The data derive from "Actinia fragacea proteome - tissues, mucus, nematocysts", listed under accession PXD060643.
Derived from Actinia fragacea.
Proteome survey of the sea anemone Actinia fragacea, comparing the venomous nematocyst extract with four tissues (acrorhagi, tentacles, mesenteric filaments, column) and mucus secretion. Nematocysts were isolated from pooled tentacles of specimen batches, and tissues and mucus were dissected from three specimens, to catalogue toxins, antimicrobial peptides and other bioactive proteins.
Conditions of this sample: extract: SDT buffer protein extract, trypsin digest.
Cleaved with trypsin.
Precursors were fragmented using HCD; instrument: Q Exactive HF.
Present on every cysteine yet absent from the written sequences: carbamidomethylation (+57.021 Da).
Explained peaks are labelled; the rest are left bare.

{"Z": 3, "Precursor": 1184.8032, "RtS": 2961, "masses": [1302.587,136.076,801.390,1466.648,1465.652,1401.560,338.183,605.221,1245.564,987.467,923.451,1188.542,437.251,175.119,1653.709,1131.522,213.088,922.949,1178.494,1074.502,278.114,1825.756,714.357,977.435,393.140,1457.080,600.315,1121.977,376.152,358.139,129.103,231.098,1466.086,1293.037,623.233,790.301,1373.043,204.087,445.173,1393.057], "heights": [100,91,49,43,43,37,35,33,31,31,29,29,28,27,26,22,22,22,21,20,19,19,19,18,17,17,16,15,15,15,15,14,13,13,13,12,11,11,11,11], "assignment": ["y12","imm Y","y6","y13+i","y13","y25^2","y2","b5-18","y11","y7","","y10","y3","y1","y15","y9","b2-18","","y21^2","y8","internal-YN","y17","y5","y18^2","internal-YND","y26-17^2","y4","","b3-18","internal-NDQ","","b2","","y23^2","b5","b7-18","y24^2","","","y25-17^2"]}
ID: ETYNDQGCNDNCQKGDGMYGGGGSWSNYVYR 99%
Mods: only the fixed ones | Chemical formula: C146H206N44O55S3 | Share of listed intensity explained: 89% | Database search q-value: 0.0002 | Observed mass: 3551.388 Da